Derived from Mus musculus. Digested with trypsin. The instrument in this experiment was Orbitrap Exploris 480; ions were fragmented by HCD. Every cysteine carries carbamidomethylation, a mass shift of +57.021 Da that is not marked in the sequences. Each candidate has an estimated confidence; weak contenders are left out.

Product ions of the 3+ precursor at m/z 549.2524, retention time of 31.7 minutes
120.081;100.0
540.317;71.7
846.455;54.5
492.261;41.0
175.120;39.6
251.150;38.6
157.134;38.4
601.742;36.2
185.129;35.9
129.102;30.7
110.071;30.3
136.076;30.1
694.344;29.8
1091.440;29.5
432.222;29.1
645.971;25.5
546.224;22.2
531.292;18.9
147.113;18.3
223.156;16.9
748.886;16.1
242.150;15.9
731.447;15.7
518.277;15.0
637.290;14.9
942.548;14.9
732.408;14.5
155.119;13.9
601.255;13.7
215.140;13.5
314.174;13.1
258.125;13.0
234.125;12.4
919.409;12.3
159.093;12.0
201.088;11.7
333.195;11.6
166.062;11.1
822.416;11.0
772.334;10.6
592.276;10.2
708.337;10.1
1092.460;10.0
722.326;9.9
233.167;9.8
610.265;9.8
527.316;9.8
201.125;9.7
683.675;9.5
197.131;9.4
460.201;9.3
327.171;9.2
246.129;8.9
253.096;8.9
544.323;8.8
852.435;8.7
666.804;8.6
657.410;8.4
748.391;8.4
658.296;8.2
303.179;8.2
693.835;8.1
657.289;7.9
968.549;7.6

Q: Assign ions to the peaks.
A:
120.081: imm. F
175.120: y1
157.134: a2
601.742: y10-NH3^2
185.129: b2
110.071: imm. H
1091.440: y9
546.224: y9^2
601.255: y10-H2O^2
314.174: b3
772.334: y6
460.201: y7^2
666.804: y11^2
657.289: y5

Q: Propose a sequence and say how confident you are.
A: LAELQGDFDEHTDR, probability 0.99

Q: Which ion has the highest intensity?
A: m/z 120.081 is assigned as imm. F, that is, the immonium ion of phenylalanine.

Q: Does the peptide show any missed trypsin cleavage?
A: Zero missed sites.

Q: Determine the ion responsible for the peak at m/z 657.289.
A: The annotation at m/z 657.289 is y5, which stands for the last 5 residues (EHTDR), charge 1+.

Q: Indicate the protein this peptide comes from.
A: Isoform 2 of Inhibitor of nuclear factor kappa-B kinase-interacting protein (Ikbip, Q9DBZ1-2), residues 243 to 256.